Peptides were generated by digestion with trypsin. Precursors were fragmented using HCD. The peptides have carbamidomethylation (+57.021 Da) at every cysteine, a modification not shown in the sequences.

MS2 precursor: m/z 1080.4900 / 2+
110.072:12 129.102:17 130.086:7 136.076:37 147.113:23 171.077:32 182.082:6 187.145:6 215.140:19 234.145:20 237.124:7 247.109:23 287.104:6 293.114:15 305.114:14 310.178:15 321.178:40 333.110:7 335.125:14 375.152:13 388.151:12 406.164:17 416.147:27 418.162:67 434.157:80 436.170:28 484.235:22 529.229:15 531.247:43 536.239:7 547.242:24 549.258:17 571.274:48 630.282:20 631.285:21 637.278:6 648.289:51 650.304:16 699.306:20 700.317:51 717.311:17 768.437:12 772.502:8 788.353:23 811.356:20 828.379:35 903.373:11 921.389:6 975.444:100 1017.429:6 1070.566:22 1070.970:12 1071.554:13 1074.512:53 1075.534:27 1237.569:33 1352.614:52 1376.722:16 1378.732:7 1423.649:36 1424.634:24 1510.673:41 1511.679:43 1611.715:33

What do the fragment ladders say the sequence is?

For precursor m/z 1080.4900 and charge 2+: neutral mass 2158.965 Da.

Take water plus a proton (19.018) as the start and read the y series from the C-terminus:
y1 147.113: +128.095 = K
y2 234.145: +87.032 = S
y3 321.178: +87.033 = S
y5 571.274: +250.096 = maybe S + Y; order not shown
y6 700.317: +129.043 = E
y7 828.379: +128.062 = Q
y8 975.444: +147.065 = F
y9 1074.512: +99.068 = V
y10 1237.569: +163.057 = Y
y11 1352.614: +115.045 = D
y12 1423.649: +71.035 = A
y13 1510.673: +87.024 = S
y14 1611.715: +101.042 = T
Last y ion to whole peptide (MH+): 548.26 = a gap (residues unknown)

Stepping through the b ions from the N-terminus, beginning from a proton (1.007):
b? 335.125: +334.118 = a gap (residues unknown)
b? 436.170: +101.045 = T
b? 549.258: +113.088 = L/I
b? 650.304: +101.046 = T

So far the sequence reads (334.118 Da)TLTSADYVFQE(250.096 Da)SSK, with masses in place of the unread parts. L = Leu or Ile.

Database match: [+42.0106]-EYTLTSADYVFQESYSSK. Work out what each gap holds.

[+42.0106]-EY accounts for the 334.118 gap (calc. 334.116).
SY accounts for the 250.096 gap (calc. 250.095).
Peptide mass: 2158.958 Da (calculated).

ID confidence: almost certain
Fragment ions: 129.102: y1-H2O | 130.086: y1-NH3 | 136.076: Y immonium | 147.113: y1 | 187.145: int TL-CO | 215.140: int TL | 234.145: y2 | 321.178: y3 | 335.125: b2 | 375.152: int TSAD | 418.162: b3-H2O | 436.170: b3 | 531.247: b4-H2O | 549.258: b4 | 571.274: y5 | 650.304: b5 | 700.317: y6 | 811.356: y7-NH3 | 828.379: y7 | 975.444: y8 | 1074.512: y9 | 1237.569: y10 | 1352.614: y11 | 1423.649: y12 | 1510.673: y13 | 1511.679: y13+i | 1611.715: y14